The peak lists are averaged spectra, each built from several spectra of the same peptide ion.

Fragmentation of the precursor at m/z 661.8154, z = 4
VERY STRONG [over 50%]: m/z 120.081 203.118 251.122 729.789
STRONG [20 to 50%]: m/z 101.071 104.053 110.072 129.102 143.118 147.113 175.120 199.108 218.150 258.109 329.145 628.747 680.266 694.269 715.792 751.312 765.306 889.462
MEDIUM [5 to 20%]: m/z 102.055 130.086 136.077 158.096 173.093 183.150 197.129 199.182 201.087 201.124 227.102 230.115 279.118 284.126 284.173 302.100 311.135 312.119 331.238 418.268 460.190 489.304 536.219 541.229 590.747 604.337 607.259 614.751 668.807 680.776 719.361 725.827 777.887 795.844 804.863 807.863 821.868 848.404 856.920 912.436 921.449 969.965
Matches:
- FMQEAVPEGTGAMAAIIGLDDASIAK plus a potassium ion in place of a proton (+37.956 Da), site not determined	99%
Taxon: Escherichia coli
Labelled peaks: imm. Q (101.071), imm. E (102.055), imm. M (104.053), imm. F (120.081), y1-H2O+ (129.102), y1-NH3+ (130.086), y1+ (147.113), y2-NH3+ (201.124), y2+ (218.150), int(TGA) (230.115), a2+ (251.122), b2+ (279.118), int(DDA) (302.100), int(QEA-H2O) (311.135), int(QEA) (329.145), y3+ (331.238), y4+ (418.268), int(MQEA) (460.190), y5+ (489.304), b4+ (536.219), y6+ (604.337), b5+ (607.259), y7+ (719.361), y9+ (889.462), y19-H2O++ (912.436), y19++ (921.449), y20++ (969.965)

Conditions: Source species: Escherichia coli. Dissociation method: HCD.